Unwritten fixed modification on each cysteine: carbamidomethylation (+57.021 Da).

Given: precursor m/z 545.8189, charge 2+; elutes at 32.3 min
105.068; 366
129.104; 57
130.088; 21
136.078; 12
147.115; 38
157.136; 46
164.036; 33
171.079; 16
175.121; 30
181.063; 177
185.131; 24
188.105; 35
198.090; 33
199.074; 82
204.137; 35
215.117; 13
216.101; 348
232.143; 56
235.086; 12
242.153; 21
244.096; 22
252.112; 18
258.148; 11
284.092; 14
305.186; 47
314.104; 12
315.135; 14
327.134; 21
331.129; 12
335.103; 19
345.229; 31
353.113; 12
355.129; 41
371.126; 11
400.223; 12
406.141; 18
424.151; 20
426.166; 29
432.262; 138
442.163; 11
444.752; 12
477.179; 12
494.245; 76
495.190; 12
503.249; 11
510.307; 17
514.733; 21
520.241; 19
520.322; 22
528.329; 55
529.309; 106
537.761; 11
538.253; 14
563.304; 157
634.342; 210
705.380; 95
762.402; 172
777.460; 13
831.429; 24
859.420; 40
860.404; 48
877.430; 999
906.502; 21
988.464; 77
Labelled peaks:
147.115 → y1+ +K
520.322 → y4+ +PYL
777.460 → y6+ +KE
906.502 → y7+ +E
185.131 → b2+ +AI
831.429 → b7+
129.104 → y1-H2O+
130.088 → y1-NH3+
444.752 → y7-H2O++
157.136 → a2+
136.078 → immonium Y
First choice: AIEKEPYLK, 45% or ALEKEPYLK, 45%
Precursor neutral mass: 1089.623 Da
Probable second peptide in the scan: SQNGAAMSIGR [z=2] - y1+ 175.121, b2+ 216.101, y2+ 232.143, y3+ 345.229, y4+ 432.262, y5+ 563.304, y6+ 634.342, y7+ 705.380, y8+ 762.402, b9+ 860.404

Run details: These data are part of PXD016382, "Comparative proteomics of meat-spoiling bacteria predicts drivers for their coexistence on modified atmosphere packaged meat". Sample details: material: bacterial cells; medium: meat simulation medium; time: exponential growth phase. The digesting enzyme was trypsin. The measurements used Q Exactive HF-X as the mass spectrometer and HCD for fragmentation.